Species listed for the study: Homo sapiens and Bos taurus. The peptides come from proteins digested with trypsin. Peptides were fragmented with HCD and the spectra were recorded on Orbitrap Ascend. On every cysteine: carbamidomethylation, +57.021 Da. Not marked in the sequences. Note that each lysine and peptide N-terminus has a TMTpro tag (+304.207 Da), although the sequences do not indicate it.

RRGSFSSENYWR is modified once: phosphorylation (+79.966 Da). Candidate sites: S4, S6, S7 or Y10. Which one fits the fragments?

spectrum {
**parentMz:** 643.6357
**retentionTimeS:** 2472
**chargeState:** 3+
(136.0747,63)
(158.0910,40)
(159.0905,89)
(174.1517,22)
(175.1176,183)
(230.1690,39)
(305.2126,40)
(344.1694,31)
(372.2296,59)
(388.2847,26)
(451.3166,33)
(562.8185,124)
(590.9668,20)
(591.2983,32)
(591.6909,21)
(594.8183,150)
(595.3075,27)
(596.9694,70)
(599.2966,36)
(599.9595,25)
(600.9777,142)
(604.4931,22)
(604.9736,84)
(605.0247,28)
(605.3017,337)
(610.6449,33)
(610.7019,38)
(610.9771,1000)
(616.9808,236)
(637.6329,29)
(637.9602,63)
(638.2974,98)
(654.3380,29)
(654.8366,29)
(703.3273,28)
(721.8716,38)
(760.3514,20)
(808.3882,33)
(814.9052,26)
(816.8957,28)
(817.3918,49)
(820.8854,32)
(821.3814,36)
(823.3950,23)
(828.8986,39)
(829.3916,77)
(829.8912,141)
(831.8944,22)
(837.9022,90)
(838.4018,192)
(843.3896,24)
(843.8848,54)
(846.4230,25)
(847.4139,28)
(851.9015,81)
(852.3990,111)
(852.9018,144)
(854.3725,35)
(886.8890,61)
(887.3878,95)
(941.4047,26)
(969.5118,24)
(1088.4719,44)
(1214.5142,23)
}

y7 at 941.4047 and y8 at 1088.4719 will fit S4 but will not fit S6. Supporting ion data: y6 at 854.3725, y7 at 941.4047 and y8 at 1088.4719. Fit: S4, not S7. S4 accounts for y4 at 638.2974, y6 at 854.3725 and y8 at 1088.4719, which Y10 cannot do. The site is S4, that is, RRGS[Phospho]FSSENYWR.

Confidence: very high
What each peak is: 175.1176 is y1 | 638.2974 is y4 | 854.3725 is y6 | 941.4047 is y7 | 1088.4719 is y8 | 703.3273 is b9^2 | 158.0910 is y1-17 | 344.1694 is y2-17 | 1214.5142 is y10-98 | 372.2296 is b4-98^2 | 654.3380 is b9-98^2 | 610.9771 is p-98^3 | 637.6329 is p-18^3 | 637.9602 is p-17^3 | 136.0747 is immonium Y | 159.0905 is immonium W | 305.2126 is intact tag | 654.8366 is b9-98^2 iso1